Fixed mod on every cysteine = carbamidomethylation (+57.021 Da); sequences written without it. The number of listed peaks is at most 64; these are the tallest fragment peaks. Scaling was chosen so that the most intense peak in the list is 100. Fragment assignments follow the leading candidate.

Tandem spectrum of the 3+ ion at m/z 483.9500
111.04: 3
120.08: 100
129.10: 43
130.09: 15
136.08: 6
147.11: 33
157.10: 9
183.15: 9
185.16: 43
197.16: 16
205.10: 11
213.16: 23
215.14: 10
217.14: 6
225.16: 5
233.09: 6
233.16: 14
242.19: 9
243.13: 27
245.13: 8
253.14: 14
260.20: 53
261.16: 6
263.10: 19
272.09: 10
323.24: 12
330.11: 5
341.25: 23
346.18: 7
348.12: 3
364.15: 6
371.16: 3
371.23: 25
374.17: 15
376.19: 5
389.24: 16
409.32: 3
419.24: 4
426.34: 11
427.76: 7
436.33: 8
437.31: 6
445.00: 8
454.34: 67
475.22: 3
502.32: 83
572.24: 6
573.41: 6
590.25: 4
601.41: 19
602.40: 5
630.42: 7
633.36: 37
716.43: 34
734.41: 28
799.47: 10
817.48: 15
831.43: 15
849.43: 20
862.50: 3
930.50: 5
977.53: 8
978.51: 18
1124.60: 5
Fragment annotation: {"120.08": "imm(F)", "502.32": "y4", "454.34": "b4", "260.20": "y2", "185.16": "LV-CO internal", "129.10": "y1-H2O", "633.36": "y5", "716.43": "b6", "147.11": "y1", "734.41": "y6", "243.13": "LE internal", "371.23": "y3-H2O", "341.25": "b3", "213.16": "LV internal", "849.43": "y7", "263.10": "FD internal", "601.41": "b5", "389.24": "y3", "374.17": "MLE internal", "817.48": "b7", "130.09": "y1-NH3", "831.43": "y7-H2O", "233.16": "IF-CO internal", "323.24": "b3-H2O", "426.34": "a4", "205.10": "TM-CO internal", "215.14": "LE-CO internal", "799.47": "b7-H2O", "242.19": "b2", "245.13": "ML internal", "436.33": "b4-H2O", "346.18": "TML internal", "437.31": "b4-NH3", "261.16": "IF internal", "573.41": "a5", "217.14": "ML-CO internal", "364.15": "FDT internal", "233.09": "TM internal", "376.19": "IFD internal", "930.50": "b8-H2O", "330.11": "DTM-H2O internal", "225.16": "b2-NH3", "348.12": "DTM internal", "475.22": "TMLE internal"}
Assignment: KLVIFDTMLEIK
ID confidence: high
Not ruled out: n/a
PTMs: none
Calculated monoisotopic mass: 1448.8313 Da
Error: -2.1 ppm
Backbone bonds with an ion: 10 of 11
Measured neutral mass: 1448.828 Da
Residues whose order the peaks leave open: K1-L2

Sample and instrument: Material from Homo sapiens was analysed. Fragmented using HCD.